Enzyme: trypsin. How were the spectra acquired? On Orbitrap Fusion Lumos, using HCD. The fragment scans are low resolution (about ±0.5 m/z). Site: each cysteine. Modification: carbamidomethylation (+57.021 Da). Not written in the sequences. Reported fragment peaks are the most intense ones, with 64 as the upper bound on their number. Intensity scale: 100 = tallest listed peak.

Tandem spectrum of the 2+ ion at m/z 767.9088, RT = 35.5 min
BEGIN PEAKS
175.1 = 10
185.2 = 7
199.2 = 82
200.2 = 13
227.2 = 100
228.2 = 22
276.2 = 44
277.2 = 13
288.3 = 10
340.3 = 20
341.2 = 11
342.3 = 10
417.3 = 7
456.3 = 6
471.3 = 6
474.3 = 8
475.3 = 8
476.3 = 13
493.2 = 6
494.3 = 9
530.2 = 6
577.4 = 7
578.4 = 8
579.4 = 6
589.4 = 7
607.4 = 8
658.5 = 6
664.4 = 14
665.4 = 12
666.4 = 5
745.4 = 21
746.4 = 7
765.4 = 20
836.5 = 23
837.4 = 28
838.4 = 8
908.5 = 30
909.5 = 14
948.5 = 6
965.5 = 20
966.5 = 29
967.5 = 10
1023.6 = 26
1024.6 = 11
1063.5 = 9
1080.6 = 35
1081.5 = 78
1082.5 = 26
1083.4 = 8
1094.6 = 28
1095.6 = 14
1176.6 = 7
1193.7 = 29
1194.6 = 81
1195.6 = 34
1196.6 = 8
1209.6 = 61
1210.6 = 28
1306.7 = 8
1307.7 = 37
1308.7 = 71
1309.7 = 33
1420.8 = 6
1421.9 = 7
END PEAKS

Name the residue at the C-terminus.
That is arginine (R).

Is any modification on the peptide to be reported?
None.

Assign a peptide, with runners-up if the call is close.
ILVDADYSQIELR 99%

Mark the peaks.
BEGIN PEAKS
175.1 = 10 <y1+>
185.2 = 7 <?>
199.2 = 82 <a2+>
200.2 = 13 <?>
227.2 = 100 <b2+>
228.2 = 22 <?>
276.2 = 44 <?>
277.2 = 13 <?>
288.3 = 10 <y2+>
340.3 = 20 <?>
341.2 = 11 <?>
342.3 = 10 <?>
417.3 = 7 <y3+>
456.3 = 6 <?>
471.3 = 6 <?>
474.3 = 8 <?>
475.3 = 8 <?>
476.3 = 13 <?>
493.2 = 6 <?>
494.3 = 9 <b5-H2O+>
530.2 = 6 <?>
577.4 = 7 <?>
578.4 = 8 <?>
579.4 = 6 <?>
589.4 = 7 <?>
607.4 = 8 <?>
658.5 = 6 <y5+>
664.4 = 14 <?>
665.4 = 12 <?>
666.4 = 5 <?>
745.4 = 21 <y6+>
746.4 = 7 <y6+ isotope>
765.4 = 20 <?>
836.5 = 23 <?>
837.4 = 28 <?>
838.4 = 8 <?>
908.5 = 30 <y7+>
909.5 = 14 <y7+ isotope>
948.5 = 6 <?>
965.5 = 20 <?>
966.5 = 29 <?>
967.5 = 10 <?>
1023.6 = 26 <y8+>
1024.6 = 11 <y8+ isotope>
1063.5 = 9 <?>
1080.6 = 35 <?>
1081.5 = 78 <?>
1082.5 = 26 <?>
1083.4 = 8 <?>
1094.6 = 28 <y9+>
1095.6 = 14 <y9+ isotope>
1176.6 = 7 <?>
1193.7 = 29 <?>
1194.6 = 81 <?>
1195.6 = 34 <?>
1196.6 = 8 <?>
1209.6 = 61 <y10+>
1210.6 = 28 <y10+ isotope>
1306.7 = 8 <?>
1307.7 = 37 <?>
1308.7 = 71 <y11+>
1309.7 = 33 <y11+ isotope>
1420.8 = 6 <?>
1421.9 = 7 <y12+>
END PEAKS